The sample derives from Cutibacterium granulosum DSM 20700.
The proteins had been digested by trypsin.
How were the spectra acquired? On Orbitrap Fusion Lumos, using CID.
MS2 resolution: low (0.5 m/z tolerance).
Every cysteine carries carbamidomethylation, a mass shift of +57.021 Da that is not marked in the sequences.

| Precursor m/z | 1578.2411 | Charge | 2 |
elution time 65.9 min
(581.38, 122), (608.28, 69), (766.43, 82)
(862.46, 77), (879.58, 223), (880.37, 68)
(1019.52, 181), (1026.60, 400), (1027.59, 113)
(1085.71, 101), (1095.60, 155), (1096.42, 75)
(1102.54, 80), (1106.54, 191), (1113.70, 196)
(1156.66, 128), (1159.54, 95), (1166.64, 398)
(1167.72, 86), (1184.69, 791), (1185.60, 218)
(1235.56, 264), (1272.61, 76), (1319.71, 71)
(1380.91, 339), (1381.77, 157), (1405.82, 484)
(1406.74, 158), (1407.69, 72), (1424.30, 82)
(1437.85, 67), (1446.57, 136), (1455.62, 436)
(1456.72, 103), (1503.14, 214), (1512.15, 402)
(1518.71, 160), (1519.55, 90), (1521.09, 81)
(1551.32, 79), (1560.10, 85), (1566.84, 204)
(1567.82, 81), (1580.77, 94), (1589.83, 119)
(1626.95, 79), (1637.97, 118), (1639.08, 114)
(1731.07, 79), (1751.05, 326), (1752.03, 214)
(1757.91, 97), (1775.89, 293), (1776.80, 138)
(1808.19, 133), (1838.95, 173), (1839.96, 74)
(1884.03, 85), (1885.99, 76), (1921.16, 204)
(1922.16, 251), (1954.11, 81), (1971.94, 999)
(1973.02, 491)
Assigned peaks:
581.38 → b6+
766.43 → b8+
862.46 → b9-NH3+
879.58 → b9+
1019.52 → y8+
1026.60 → b10+
1027.59 → b10+ isotope
1085.71 → a11+
1095.60 → b11-H2O+
1096.42 → b11-H2O+ isotope
1106.54 → y9+
1113.70 → b11+
1156.66 → a12+
1166.64 → b12-H2O+
1184.69 → b12+
1185.60 → b12+ isotope
1235.56 → y10+
1380.91 → b14+
1381.77 → b14+ isotope
1405.82 → y12+ or b27++
1437.85 → b15+
1455.62 → b28++
1512.15 → b29++
1518.71 → y13+
1519.55 → y13+ isotope
1566.84 → b16+
1567.82 → b16+ isotope
1589.83 → y14+
1637.97 → b17+
1639.08 → b17+ isotope
1751.05 → b18+
1752.03 → b18+ isotope
1757.91 → y16-H2O+
1775.89 → y16+
1776.80 → y16+ isotope
1808.19 → b19+
1921.16 → b20+
1922.16 → b20+ isotope
1971.94 → y18+
1973.02 → y18+ isotope
Call: GLTTHAGQLFSAPVGEALGIESHCSCEVLD
Match confidence: very strong, 99%
Alternative assignments: nothing close
Modified residues: only the fixed ones
Chemical formula: C134H211N37O47S2
Calculated mass: 3154.4699 Da
Share of listed intensity explained: 81%